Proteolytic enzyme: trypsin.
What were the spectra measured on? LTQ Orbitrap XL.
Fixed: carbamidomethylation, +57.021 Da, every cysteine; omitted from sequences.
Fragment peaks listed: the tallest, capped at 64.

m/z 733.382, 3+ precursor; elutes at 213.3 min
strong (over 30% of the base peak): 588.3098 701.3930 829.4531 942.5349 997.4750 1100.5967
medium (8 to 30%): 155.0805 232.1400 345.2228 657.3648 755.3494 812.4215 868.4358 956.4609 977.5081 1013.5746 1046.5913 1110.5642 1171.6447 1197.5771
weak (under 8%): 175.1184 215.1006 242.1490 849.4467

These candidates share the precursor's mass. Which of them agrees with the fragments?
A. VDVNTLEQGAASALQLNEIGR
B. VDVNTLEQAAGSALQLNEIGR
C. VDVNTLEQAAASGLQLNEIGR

(A)
Count of matched b and y ions: 12 for A, 10 for B and 8 for C.

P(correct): 99%
Marked peaks: y(6) (701.3930), y(7) (829.4531), y(5) (588.3098), y(8) (942.5349), y(10) (1100.5967), y(2) (232.1400), y(3) (345.2228), y(7)-17 (812.4215), b(9) (956.4609), y(9) (1013.5746), y(11) (1171.6447), y(1) (175.1184), internal LQ (242.1490), b(2) (215.1006)